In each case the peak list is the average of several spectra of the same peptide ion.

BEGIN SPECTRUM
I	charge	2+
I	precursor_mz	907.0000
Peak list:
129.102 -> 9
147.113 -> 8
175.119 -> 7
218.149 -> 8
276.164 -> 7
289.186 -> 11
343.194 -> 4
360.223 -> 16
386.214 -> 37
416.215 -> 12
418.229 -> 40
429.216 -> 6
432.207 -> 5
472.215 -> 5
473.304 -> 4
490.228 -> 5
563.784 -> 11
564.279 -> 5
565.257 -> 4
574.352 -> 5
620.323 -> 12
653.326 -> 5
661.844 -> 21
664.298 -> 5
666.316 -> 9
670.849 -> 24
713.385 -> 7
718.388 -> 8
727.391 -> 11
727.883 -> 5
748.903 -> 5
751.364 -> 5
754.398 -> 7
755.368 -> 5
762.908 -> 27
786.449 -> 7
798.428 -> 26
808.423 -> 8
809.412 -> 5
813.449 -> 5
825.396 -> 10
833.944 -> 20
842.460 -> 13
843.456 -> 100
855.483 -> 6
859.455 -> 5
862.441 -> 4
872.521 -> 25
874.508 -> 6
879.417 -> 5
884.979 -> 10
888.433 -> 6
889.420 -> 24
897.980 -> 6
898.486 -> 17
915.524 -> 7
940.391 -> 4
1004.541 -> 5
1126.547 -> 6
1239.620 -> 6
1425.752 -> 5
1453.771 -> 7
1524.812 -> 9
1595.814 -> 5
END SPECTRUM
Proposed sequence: TGRNPQTGKE[Carbamidomethyl]ITIAAAK (uncertain); or TGRNPQTGK[Carbamidomethyl]EITIAAAK (uncertain)
Protein: DNA-binding protein HU-beta (hupB, P0ACF4)
Residues: 59-75
Peak labels, assuming the first: 129.102: y1-H2O, 147.113: y1, 218.149: y2, 289.186: y3, 343.194: y4-NH3, 360.223: y4, 429.216: b4, 473.304: y5, 563.784: b10++, 564.279: b10++ iso1, 574.352: y6, 620.323: b11++, 661.844: b12-H2O++, 670.849: b12++, 718.388: b13-H2O++, 727.391: b13++, 727.883: b13++ iso1, 754.398: b14-NH3++, 755.368: b7, 762.908: b14++, 798.428: b15++, 833.944: b16++, 855.483: y8-H2O, 897.980: p-H2O++, 898.486: p-NH3++, 1126.547: b10, 1453.771: b13, 1524.812: b14

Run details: Taxon: Escherichia coli. Ions fragmented via HCD.